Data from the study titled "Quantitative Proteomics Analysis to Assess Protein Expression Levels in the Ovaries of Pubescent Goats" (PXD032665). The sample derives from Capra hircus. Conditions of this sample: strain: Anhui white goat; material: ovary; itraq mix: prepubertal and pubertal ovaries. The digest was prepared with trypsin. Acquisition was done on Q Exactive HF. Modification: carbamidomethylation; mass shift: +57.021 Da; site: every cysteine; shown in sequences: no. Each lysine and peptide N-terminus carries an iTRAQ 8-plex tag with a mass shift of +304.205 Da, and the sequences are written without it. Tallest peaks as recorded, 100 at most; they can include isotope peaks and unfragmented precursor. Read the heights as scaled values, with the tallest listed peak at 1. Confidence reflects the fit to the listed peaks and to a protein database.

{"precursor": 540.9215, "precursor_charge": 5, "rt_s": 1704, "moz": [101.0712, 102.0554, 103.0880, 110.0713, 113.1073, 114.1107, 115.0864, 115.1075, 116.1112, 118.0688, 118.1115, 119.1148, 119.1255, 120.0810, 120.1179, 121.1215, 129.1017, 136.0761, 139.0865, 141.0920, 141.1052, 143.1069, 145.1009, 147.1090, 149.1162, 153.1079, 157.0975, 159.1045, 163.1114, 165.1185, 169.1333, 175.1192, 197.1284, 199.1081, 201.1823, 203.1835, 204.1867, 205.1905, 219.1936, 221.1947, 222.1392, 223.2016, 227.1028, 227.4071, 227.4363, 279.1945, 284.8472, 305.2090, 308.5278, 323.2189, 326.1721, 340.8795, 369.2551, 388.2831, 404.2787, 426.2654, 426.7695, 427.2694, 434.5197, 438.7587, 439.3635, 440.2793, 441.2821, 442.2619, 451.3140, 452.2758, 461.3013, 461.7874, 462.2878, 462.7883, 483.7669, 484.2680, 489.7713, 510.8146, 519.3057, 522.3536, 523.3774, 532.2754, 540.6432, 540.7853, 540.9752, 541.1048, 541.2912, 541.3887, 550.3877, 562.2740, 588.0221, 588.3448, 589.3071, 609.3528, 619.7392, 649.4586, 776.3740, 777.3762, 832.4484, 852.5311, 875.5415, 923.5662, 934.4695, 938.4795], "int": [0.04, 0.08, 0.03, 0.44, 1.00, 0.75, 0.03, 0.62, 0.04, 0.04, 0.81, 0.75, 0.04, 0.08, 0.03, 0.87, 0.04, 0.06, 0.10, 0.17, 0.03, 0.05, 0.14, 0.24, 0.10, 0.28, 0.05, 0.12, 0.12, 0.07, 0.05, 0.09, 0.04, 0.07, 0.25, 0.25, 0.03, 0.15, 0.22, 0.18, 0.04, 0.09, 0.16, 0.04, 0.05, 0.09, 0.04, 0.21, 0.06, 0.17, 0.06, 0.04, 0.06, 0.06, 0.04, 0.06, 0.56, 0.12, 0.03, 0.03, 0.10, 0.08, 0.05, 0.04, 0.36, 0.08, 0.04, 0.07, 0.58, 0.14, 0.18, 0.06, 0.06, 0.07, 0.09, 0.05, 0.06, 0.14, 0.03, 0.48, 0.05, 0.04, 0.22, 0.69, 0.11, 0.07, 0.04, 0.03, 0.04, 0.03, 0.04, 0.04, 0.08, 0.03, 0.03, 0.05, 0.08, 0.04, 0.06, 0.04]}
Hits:
* KDAPPM(+15.99)EKPEVVK (very high)
Modified residues: oxidation on M6
Chemical formula: C93[13C]28H206N28[15N]4O33S
Calculated mass: 2699.5967 Da
Precursor error: -9.4 ppm
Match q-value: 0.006
Protein match: 40S ribosomal protein S15 (RPS15, A0A452FSD4)
Location: 64-76
Organism: Capra hircus
Precursor neutral mass: 2699.571 Da
Stretches of unproven order: P5-K8, P9-V12
Fragment matches: 113.1073: reporter ion | 121.1215: reporter ion | 118.1115: reporter ion | 119.1148: reporter ion | 114.1107: reporter ion | 115.1075: reporter ion | 462.2878: b3^2 | 426.7695: b2^2 | 451.3140: y1 | 305.2090: intact tag | 462.7883: b3^2 isotope | 427.2694: b2^2 isotope | 102.0554: imm(E) | 875.5415: y5 | 510.8146: b4^2 | 369.2551: b1^2 | 852.5311: b2 | 923.5662: b3 | 116.1112: reporter ion | 609.3528: b8^3 | 120.1179: reporter ion